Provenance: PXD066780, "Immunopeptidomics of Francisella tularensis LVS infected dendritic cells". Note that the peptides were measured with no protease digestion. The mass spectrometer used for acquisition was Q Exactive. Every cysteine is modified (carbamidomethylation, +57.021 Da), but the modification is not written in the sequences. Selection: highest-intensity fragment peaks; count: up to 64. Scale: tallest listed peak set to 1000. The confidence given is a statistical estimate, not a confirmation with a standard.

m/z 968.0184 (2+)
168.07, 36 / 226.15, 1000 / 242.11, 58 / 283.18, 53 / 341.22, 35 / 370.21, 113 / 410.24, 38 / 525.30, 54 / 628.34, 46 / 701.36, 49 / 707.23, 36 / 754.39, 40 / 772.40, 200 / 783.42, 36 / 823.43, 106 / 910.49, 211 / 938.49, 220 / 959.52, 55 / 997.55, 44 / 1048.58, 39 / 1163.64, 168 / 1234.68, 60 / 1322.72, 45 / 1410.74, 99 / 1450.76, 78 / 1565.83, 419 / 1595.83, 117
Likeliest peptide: SGPKPFSAPKPQTSPSPKP
Certainty: very strong, 99%
Chemical formula: C88H139N23O26; Intensity explained: 93%; Precursor neutral mass: 1934.022 Da; Residues whose order the peaks leave open: S1-P3, P5-S7, P9-K10, P11-S14, P17-K18
What each peak is: 341.22 y3; 525.30 y5; 938.49 y9; 1163.64 y11; 1234.68 y12; 1565.83 y15; 783.42 y15²⁺; 242.11 b3; 370.21 b4; 701.36 b7; 772.40 b8; 997.55 b10; 1410.74 b14; 754.39 b15²⁺; 910.49 b18²⁺; 226.15 y2-H2O; 410.24 y4-H2O; 823.43 y8-H2O; 1048.58 y10-H2O; 1450.76 y14-H2O; 959.52 prec-NH3²⁺; 283.18 int. GPK; 628.34 int. PKPFSA